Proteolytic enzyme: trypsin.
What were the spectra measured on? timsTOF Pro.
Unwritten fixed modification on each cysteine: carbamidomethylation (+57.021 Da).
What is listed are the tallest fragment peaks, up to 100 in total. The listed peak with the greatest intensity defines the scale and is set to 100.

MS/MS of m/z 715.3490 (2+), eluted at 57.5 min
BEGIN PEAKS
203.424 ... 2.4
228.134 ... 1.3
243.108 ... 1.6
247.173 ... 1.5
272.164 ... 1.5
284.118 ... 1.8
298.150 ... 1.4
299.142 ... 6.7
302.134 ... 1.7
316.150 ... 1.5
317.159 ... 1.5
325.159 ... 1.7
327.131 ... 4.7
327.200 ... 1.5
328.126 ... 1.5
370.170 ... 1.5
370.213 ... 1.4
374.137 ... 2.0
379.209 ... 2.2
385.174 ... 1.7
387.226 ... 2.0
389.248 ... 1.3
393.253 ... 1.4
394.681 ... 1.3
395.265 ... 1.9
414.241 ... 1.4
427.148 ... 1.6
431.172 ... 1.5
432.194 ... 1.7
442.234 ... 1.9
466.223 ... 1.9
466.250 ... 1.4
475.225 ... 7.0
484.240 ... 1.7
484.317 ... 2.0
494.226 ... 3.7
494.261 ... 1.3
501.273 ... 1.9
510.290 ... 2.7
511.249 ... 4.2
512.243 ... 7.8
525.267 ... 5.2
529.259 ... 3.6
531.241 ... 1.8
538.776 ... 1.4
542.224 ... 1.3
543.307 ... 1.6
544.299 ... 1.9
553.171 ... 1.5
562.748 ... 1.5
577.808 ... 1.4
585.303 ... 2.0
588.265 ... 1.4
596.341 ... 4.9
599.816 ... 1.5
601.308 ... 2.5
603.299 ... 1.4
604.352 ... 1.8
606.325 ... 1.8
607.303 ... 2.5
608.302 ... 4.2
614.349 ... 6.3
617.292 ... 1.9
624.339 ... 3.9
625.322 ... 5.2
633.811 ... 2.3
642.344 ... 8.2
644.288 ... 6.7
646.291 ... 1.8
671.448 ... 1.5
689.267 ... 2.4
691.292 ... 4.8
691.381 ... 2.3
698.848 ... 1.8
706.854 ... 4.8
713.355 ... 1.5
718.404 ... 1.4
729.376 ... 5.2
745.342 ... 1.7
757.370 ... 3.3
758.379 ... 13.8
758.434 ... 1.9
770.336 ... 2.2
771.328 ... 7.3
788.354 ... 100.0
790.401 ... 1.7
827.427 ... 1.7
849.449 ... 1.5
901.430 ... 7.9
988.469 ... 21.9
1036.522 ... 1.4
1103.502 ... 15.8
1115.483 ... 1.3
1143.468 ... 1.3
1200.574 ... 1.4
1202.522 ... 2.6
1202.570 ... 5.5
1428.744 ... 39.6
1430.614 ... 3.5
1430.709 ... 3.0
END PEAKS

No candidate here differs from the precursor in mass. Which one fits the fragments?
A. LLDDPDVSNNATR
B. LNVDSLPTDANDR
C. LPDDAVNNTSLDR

B
b and y ion matches: 0 for A, 13 for B and 1 for C.

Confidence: secure
Labelled peaks:
b2+ 228.13
int(VDS) 302.13
int(DSL) 316.15
b3+ 327.20
int(PTDA) 385.17
y7++ 394.68
b4+ 442.23
y4+ 475.23
b5-H2O+ 511.25
b5-NH3+ 512.24
b5+ 529.26
a6+ 614.35
b6-H2O+ 624.34
b6-NH3+ 625.32
b6+ 642.34
y6+ 691.29
y7-H2O+ 770.34
y7-NH3+ 771.33
y7+ 788.35
y8+ 901.43
y9+ 988.47
y10+ 1103.50
y11+ 1202.57